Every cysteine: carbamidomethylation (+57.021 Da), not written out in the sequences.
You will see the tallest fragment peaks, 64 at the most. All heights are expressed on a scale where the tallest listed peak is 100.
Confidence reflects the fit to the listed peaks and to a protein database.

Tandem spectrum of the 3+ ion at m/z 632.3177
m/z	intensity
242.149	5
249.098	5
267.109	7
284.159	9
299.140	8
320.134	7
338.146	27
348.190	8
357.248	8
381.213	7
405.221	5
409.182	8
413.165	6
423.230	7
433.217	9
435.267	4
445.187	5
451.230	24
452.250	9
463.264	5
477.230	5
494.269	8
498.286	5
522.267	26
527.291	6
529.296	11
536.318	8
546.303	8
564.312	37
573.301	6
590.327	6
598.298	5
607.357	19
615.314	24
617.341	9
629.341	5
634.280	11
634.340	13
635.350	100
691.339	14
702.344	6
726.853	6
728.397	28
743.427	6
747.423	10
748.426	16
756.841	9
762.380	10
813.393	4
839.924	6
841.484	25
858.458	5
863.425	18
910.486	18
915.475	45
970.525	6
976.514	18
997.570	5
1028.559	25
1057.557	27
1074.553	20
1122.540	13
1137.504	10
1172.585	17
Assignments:
y12: 1137.504
y15²⁺ +FDI: 756.841
y16²⁺ +I: 813.393
y6-H2O: 615.314
y7-H2O: 702.344
Candidates:
1. VAVIFDIGGDTSSEGGDKK: low, 60%

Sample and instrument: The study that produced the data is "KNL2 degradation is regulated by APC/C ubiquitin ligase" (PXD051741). Sample from Arabidopsis thaliana. Digestion: trypsin. The data come from maXis.